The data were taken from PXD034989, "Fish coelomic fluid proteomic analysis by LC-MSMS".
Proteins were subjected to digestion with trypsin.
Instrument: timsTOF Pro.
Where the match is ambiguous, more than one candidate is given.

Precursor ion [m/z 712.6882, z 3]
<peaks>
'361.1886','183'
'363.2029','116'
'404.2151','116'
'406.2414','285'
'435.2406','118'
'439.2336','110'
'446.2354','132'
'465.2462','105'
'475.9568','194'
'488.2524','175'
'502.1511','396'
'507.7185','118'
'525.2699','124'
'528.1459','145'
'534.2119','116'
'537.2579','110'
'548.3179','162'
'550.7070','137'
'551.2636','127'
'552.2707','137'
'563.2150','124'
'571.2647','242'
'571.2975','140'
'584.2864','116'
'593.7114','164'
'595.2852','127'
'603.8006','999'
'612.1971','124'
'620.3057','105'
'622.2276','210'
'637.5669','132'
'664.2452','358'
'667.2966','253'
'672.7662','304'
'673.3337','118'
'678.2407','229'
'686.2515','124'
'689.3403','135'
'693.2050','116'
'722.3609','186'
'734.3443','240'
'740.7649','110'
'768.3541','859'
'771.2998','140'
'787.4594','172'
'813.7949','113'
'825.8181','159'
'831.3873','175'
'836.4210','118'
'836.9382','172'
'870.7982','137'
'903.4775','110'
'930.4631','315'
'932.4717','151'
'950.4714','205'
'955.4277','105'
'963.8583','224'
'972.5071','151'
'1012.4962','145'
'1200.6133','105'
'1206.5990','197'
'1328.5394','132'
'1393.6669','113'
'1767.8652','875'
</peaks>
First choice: GDPVPPPAAQPPQYPWYQK, probability 0.60
Observed mass: 2135.043 Da
Assigned peaks:
- y5++, 361.1886
- int PPPA, 363.2029
- int PPAAQ, 465.2462
- y9-NH3++, 595.2852
- y9++, 603.8006
- b10, 930.4631
- y7, 1012.4962
- y9, 1206.5990
- y15, 1767.8652